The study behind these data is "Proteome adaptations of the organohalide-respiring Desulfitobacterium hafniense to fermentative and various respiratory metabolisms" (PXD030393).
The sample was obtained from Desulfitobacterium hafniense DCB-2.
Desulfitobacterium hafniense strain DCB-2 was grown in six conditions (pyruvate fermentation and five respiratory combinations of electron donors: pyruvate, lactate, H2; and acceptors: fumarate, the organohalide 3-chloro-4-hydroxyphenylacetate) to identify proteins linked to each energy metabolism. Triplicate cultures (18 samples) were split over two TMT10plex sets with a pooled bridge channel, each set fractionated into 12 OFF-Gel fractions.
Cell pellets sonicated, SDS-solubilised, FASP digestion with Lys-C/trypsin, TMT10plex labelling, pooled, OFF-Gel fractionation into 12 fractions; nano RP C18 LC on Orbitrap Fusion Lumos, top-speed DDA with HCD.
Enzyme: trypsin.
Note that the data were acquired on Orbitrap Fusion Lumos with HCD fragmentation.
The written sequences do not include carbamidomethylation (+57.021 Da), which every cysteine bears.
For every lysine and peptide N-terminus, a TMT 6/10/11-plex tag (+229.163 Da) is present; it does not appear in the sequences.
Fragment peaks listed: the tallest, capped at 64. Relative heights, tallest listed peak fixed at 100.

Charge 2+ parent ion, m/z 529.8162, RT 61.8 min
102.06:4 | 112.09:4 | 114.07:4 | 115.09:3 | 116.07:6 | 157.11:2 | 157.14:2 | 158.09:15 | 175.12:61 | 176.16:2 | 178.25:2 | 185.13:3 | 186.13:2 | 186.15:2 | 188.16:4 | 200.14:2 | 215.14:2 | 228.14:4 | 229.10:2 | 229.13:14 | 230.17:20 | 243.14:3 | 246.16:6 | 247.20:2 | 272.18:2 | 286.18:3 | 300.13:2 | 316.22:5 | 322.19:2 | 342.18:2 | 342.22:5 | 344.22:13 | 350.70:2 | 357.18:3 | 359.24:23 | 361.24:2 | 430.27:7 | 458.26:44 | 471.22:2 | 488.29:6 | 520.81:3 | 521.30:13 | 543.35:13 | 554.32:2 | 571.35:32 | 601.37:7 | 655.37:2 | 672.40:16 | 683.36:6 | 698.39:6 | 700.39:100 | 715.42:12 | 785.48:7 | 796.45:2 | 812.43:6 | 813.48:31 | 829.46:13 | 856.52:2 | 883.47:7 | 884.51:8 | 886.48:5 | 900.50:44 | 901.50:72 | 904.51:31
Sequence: NNLELAR
Confidence: 99%
Not ruled out: none close
Modified residues: only the fixed ones
Calculated mass: 1057.6083 Da
Share of listed intensity explained: 69%
Bond coverage: 6 of 6
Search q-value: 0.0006
Taxon: Desulfitobacterium hafniense
Measured neutral mass: 1057.618 Da
Assigned peaks: 102.06 [Imm-E], 112.09 [Imm-R-NH3], 157.11 [y1-H2O], 157.14 [LA-CO internal], 158.09 [y1-NH3], 175.12 [y1], 185.13 [LA internal], 200.14 [NL-CO internal], 215.14 [LE-CO internal], 228.14 [NL internal], 229.13 [y2-NH3], 230.17 [cleaved tag], 243.14 [LE internal], 246.16 [y2], 316.22 [a1], 342.22 [y3-NH3], 344.22 [b1], 357.18 [NLE internal], 359.24 [y3], 430.27 [a2], 458.26 [b2], 488.29 [y4], 520.81 [precursor-H2O++], 521.30 [precursor-NH3++], 543.35 [a3], 554.32 [b3-NH3], 571.35 [b3], 601.37 [y5], 672.40 [a4], 683.36 [b4-NH3], 698.39 [y6-NH3], 700.39 [b4], 715.42 [y6], 785.48 [a5], 796.45 [b5-NH3], 813.48 [b5], 856.52 [a6], 884.51 [b6]